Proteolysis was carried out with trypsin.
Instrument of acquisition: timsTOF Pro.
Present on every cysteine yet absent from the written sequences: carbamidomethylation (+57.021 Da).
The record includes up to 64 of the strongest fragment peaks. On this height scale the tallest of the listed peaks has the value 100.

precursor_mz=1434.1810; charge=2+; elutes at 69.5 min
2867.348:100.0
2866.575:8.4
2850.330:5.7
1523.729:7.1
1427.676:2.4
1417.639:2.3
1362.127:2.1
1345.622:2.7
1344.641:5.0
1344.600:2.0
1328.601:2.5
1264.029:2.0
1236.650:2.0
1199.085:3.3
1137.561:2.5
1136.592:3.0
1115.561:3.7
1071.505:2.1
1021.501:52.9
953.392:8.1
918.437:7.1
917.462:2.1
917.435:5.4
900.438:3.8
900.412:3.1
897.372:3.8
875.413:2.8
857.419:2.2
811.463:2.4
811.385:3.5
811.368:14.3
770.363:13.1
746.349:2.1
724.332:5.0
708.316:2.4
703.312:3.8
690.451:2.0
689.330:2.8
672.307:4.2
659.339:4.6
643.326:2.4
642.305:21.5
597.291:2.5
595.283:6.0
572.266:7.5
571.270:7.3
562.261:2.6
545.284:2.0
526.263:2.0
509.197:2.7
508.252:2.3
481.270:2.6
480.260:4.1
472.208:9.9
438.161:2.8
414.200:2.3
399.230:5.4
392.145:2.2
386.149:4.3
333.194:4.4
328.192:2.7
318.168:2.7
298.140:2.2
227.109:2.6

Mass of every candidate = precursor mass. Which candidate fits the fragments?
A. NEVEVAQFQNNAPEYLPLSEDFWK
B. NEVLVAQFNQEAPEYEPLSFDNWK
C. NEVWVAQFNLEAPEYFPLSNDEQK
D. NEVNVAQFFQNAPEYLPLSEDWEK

It is A, NEVEVAQFQNNAPEYLPLSEDFWK. The counts of b and y ions that match are 13 for A, 3 for B, 0 for C and 0 for D.

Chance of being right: 99%
Labelled peaks: {"int(APE)": 298.140, "y(2)": 333.194, "int(EDF)": 392.145, "b(4)": 472.208, "y(3)": 480.260, "b(5)": 571.270, "y(4)": 595.283, "b(6)": 642.305, "y(5)": 724.332, "b(7)": 770.363, "y(6)": 811.368, "b(8)-NH3": 900.412, "b(8)": 917.435, "y(8)": 1021.501, "b(12)": 1344.600, "y(12)": 1523.729, "p": 2867.348}